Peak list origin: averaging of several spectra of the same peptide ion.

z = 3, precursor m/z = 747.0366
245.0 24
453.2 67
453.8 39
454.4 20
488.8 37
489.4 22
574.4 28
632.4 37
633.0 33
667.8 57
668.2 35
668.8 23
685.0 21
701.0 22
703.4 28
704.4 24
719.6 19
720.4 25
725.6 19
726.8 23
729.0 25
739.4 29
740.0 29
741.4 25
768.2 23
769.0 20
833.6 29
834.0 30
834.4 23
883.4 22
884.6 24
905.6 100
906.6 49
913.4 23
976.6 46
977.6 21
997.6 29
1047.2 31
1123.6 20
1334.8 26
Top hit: DMDLVEVNEAFAPQYLSVAK
Conf.: strong
Alternatives: nothing close
Modifications: none; Molecular formula: C100H155N23O33S; Order not fixed by the main ion series: D1-L4, N8-A10, P13-A19
Assigned peaks: 453.2: y8++ | 488.8: y9++ | 574.4: b5 | 632.4: b11++ | 667.8: b12++ | 703.4: b6 | 719.6: y13++ | 741.4: prec-H2O+++ | 833.6: y15++ | 883.4: y16++ | 905.6: y8 | 906.6: y8 isotope | 976.6: y9 | 977.6: y9 isotope | 1047.2: b19++ | 1123.6: y10 | 1334.8: b12

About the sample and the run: Source species: Danio rerio. Fragmentation was carried out by CID. Low-resolution MS/MS; allow 0.5 m/z on fragment masses.